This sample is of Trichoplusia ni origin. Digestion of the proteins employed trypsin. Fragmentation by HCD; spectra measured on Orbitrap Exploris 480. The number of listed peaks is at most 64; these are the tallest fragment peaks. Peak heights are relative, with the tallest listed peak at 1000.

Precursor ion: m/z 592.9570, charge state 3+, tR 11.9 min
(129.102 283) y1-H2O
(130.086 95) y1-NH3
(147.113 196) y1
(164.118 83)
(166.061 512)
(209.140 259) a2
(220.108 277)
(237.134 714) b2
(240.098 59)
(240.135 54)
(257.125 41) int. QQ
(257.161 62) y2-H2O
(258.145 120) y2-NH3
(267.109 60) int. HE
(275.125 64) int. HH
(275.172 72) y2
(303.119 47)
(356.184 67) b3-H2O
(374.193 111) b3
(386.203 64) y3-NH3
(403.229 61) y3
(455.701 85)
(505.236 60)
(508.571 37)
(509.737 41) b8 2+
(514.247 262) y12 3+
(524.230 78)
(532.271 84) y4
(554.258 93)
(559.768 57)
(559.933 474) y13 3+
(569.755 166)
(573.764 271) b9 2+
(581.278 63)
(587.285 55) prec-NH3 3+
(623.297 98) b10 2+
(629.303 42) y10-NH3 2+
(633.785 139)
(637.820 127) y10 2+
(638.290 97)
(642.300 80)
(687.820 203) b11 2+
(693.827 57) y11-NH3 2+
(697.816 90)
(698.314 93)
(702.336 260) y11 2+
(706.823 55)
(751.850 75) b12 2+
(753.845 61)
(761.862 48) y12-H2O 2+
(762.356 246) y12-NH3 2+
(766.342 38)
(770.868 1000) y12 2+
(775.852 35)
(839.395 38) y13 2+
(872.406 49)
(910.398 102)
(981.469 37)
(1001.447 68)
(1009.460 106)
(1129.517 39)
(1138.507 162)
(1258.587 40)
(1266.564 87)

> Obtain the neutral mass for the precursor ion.
1775.849 Da. Working: subtract the proton mass 1.00728 from the m/z, then multiply by 3.

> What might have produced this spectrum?
VHHEQRC(+57.02)AQVEQQK (confidence 99%)